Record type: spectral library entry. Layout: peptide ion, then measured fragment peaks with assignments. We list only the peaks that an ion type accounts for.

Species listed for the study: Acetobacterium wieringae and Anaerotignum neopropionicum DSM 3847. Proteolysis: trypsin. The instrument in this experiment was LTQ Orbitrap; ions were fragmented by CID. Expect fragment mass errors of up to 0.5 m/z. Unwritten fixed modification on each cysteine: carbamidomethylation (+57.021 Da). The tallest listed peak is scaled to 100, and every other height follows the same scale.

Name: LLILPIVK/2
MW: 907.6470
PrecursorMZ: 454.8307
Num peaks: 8
199.10 8 a2+
226.87 23 b2+
341.26 4 y3-H2O+
425.27 4 a4+
436.30 18 b4-NH3+
569.48 18 y5+
682.39 100 y6+
795.60 3 y7+
Certainty: very likely

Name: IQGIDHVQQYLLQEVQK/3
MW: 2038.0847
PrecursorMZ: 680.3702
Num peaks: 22
242.12 3 b2+
275.18 2 y2+
503.38 13 y4+
574.78 2 y9++
591.90 27 b10++
631.28 24 y5+
632.38 3 y5+ 13C
648.47 46 b11++
704.91 16 b12++
744.37 37 y6+
745.55 5 y6+ 13C
768.76 13 b13++
833.60 15 b14++
857.54 15 y7+
883.14 23 b15++
891.50 10 b8+
899.56 100 y15++
947.15 69 b16++
1019.53 4 b9+
1020.59 4 y8+
1148.76 2 y9+
1182.69 4 b10+
Certainty: near certain

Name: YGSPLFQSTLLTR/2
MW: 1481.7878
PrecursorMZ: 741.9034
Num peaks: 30
276.22 7 y2+
280.16 11 a3+
308.22 2 b3+
389.29 12 y3+
500.43 3 b5-H2O+
502.44 7 y4+
518.34 6 b5+
588.36 100 y10++
603.51 11 y5+
623.05 42 y11-H2O++
631.87 22 y11++
637.35 2 a6+
647.45 10 b6-H2O+
665.46 9 b6+
690.54 26 y6+
732.93 28 precursor-H2O++
793.24 5 b7+
800.36 2 y7-H2O+
818.41 42 y7+
819.48 2 y7+ 13C
880.59 2 b8+
963.50 3 b9-H2O+
965.48 70 y8+
966.61 4 y8+ 13C
1076.68 3 b10-H2O+
1078.62 7 y9+
1094.50 4 b10+
1175.62 21 y10+
1207.71 4 b11+
1290.61 2 b12-H2O+
Certainty: near certain

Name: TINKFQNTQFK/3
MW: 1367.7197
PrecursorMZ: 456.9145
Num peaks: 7
187.05 11 a2+
215.09 5 b2+
568.95 4 y9-H2O++
578.07 100 y9++
634.33 3 y10++
637.35 1 y5+
912.62 2 y7+
Certainty: near certain